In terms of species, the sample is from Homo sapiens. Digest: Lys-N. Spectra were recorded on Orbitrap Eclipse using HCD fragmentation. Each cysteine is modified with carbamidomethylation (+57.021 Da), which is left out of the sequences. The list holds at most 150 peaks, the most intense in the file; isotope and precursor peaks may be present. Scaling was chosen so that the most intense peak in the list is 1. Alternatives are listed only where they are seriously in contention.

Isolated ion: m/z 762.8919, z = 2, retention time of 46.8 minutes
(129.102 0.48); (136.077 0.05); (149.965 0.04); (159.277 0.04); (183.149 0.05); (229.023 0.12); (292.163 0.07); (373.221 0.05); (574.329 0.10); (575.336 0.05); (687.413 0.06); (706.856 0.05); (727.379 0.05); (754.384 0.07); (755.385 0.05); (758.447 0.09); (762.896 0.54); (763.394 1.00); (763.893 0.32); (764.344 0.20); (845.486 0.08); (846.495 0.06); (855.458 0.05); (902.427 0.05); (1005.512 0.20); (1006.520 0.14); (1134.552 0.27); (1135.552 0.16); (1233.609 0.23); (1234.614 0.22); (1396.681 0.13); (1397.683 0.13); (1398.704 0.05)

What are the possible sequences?
KYVECSALTQRGL - high

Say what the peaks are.
136.077 imm Y, 292.163 b2, 373.221 b3-H2O, 574.329 y5, 575.336 y5 isotope, 687.413 y6, 754.384 precursor-NH3^2, 758.447 y7, 762.896 precursor^2, 845.486 y8, 846.495 y8 isotope, 1005.512 y9, 1006.520 y9 isotope, 1134.552 y10, 1135.552 y10 isotope, 1233.609 y11, 1234.614 y11 isotope, 1396.681 y12, 1397.683 y12 isotope

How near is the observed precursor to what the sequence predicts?
The m/z should be 762.8956 in theory, so the error is -4.8 ppm.

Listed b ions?
b2.

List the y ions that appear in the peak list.
y5, y6, y7, y8, y9, y10, y11 and y12.